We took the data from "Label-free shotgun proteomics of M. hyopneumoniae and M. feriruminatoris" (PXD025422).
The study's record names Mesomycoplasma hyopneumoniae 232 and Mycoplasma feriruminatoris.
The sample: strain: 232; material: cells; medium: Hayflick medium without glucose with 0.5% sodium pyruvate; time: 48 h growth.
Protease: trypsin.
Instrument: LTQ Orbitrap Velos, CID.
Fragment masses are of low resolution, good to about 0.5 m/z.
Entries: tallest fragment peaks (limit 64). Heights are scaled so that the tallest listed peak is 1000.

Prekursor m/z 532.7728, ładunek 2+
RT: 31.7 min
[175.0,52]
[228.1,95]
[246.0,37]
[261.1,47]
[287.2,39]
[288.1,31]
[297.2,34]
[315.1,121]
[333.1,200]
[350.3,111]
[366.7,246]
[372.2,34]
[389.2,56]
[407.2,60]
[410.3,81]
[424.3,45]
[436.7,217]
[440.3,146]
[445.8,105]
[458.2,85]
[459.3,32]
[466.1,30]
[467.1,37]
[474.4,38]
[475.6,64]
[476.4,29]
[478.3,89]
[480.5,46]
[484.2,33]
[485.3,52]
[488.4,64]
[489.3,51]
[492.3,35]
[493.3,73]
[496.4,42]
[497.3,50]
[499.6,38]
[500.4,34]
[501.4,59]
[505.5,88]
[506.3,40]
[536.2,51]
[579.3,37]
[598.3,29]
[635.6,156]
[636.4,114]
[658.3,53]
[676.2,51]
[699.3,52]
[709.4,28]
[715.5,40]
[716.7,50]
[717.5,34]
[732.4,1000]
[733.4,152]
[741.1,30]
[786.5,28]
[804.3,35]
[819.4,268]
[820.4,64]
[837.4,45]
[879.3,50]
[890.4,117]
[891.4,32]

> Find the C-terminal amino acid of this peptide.
Lysine [K].

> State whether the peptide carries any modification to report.
Modifications to report: none.

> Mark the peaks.
y2 261.1 | y3 389.2 | y4 536.2 | y6 732.4 | y6^2 366.7 | y7 819.4 | y7^2 410.3 | y8 890.4 | y8^2 445.8 | b2 175.0 | b3 246.0 | b4 333.1 | b8 804.3 | y3-NH3 372.2 | y6-NH3 715.5 | y8-H2O^2 436.7 | b3-H2O 228.1 | b4-H2O 315.1 | b7-H2O 658.3 | y6 13C 733.4 | y7 13C 820.4 | y8 13C 891.4

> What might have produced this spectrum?
SSASPVFQNK
Match confidence: confident, 99%

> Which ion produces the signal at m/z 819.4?
m/z 819.4 is due to y7, that is, the last 7 residues (SPVFQNK), charge 1+.

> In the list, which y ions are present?
y2, y3, y4, y6, y7 and y8.